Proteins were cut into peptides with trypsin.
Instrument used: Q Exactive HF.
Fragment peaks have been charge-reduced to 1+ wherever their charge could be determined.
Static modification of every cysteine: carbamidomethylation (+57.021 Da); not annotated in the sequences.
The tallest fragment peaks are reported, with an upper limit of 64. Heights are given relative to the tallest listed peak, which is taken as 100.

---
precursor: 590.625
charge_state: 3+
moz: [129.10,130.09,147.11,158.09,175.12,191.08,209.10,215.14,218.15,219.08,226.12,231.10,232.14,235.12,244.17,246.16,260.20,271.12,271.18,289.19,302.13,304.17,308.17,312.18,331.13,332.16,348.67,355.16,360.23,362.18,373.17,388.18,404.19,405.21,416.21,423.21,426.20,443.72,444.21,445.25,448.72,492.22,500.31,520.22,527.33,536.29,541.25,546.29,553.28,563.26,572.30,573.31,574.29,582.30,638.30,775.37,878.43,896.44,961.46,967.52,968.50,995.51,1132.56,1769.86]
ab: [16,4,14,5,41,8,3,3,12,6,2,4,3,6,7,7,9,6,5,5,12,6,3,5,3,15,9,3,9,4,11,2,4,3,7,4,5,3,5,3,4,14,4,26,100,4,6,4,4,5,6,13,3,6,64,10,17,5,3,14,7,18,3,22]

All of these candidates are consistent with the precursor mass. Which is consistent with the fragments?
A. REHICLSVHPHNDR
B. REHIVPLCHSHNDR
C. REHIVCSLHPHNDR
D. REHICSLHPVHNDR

(A)

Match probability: 0.99
What each peak is: y1-NH3 158.09, y1 175.12, y4(2+) 271.12, b5(2+) 348.67, y6(2+) 388.18, y3 404.19, b6(2+) 405.21, b3 423.21, b7(2+) 448.72, b4 536.29, y4 541.25, y5 638.30, y6 775.37, b7-H2O 878.43, b7 896.44, y8 961.46, a8 967.52, b8 995.51, b9 1132.56, precursor 1769.86